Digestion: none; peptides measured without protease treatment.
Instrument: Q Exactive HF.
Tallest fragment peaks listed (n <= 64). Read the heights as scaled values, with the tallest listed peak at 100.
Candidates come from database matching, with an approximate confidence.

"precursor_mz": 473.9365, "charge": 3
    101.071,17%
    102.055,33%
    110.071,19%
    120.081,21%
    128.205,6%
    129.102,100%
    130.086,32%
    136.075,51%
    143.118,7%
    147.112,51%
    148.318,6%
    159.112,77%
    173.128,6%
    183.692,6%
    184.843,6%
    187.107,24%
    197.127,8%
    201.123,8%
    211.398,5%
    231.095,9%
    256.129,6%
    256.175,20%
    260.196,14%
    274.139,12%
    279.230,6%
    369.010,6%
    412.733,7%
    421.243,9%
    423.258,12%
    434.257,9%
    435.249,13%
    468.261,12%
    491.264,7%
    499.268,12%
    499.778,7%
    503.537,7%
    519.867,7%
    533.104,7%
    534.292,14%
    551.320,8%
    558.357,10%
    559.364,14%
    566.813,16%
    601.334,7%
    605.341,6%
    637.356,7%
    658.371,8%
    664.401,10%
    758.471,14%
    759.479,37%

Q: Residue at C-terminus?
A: Lysine (K).

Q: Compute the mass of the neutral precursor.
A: Taking the proton mass 1.00728 off the m/z and then multiplying by 3 gives 1418.788 Da.

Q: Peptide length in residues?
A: 11 residues long.

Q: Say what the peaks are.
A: 147.11 y1 +K, 260.20 y2 +L, 423.26 y3 +Y, 551.32 y4 +Q, 664.40 y5 +L, 256.18 b2 +RV, 435.25 b7++, 499.27 b8++ +Q, 637.36 b10++ +YL, 129.10 y1-H2O, 130.09 y1-NH3, 534.29 y4-NH3, 120.08 b2-NH3++, 468.26 precursor-NH3+++, 101.07 immonium Q, 102.06 immonium E, 136.08 immonium Y

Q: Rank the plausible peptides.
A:
  RVKENELQYLK 0.99

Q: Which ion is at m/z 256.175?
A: m/z 256.175 = b2; the first 2 residues (RV), charge 1+.

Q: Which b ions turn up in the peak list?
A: b2, b7, b8 and b10.